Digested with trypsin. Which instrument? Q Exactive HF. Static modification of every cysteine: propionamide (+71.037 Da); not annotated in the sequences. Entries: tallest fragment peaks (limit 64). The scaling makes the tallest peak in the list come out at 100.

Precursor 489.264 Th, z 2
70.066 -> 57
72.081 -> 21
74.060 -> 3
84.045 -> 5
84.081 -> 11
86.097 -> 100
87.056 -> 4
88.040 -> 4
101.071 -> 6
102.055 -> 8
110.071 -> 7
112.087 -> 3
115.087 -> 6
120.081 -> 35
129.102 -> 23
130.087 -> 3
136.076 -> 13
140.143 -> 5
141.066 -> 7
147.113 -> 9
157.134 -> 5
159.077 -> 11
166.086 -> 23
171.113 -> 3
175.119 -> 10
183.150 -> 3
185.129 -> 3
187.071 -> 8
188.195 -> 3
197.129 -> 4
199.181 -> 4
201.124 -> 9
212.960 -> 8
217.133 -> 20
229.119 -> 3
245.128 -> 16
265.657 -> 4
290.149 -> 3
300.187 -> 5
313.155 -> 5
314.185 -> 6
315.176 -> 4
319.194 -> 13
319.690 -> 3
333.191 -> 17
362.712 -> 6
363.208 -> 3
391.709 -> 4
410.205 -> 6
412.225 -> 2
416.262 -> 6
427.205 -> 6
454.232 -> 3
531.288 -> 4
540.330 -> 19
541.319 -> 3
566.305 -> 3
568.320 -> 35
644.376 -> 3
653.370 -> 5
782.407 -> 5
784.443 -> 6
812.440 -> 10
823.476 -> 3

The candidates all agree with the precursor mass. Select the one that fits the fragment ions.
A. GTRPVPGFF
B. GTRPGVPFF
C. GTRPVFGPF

Select B (GTRPGVPFF). For the b and y ions, the match counts are 8 for A, 10 for B and 6 for C.

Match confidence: 98%
Identified fragments: 70.066 -> immonium P | 568.320 -> b6 | 120.081 -> immonium F | 166.086 -> y1 | 72.081 -> immonium V | 333.191 -> b7++ | 159.077 -> b2 | 812.440 -> b8 | 141.066 -> b2-H2O | 410.205 -> y3 | 784.443 -> a8 | 313.155 -> y2 | 315.176 -> b3 | 74.060 -> immonium T | 566.305 -> y5 | 112.087 -> immonium R-NH3 | 412.225 -> b4